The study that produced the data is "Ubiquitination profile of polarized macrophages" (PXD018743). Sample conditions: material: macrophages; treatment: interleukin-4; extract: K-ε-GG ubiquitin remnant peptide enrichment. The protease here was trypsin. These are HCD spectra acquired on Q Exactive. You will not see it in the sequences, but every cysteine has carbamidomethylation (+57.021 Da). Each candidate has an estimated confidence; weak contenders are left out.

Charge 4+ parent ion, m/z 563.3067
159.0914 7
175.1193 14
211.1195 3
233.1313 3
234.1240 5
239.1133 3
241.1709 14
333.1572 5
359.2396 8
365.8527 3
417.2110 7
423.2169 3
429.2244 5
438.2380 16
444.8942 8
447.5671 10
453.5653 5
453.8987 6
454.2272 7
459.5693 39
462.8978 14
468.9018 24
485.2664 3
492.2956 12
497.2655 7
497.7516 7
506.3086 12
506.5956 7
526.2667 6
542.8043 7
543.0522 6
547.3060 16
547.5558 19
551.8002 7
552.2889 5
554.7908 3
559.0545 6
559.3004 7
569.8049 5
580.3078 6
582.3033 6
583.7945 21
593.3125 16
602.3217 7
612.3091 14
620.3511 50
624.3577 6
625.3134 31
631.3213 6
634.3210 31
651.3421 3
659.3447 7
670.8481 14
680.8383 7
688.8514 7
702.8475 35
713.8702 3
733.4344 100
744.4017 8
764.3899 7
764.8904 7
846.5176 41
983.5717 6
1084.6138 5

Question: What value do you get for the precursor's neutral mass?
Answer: From (m/z − 1.00728) × 4 we get 2249.198 Da.

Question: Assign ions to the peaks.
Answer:
ion	m/z
y1	175.1193
HT-CO internal	211.1195
HT internal	239.1133
NFA internal	333.1572
y3	359.2396
b9^3+	365.8527
b11^3+	423.2169
b7^2+	429.2244
b12^3+	468.9018
y8^2+	492.2956
b8^2+	497.7516
y4	506.3086
b13^3+	506.5956
prec-CH4SO^4+	547.3060
prec-CH4SO^4+ isotope	547.5558
prec-NH3^4+	559.0545
prec-NH3^4+ isotope	559.3004
b15^3+	582.3033
b10^2+	583.7945
y5	620.3511
b11-H2O^2+	625.3134
b16^3+	631.3213
b11^2+	634.3210
b12^2+	702.8475
y6	733.4344
y7	846.5176
y8	983.5717
y9	1084.6138

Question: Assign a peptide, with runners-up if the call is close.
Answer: RRPVM[Oxidation]SNHTATHILNFALR
Probability correct: 99%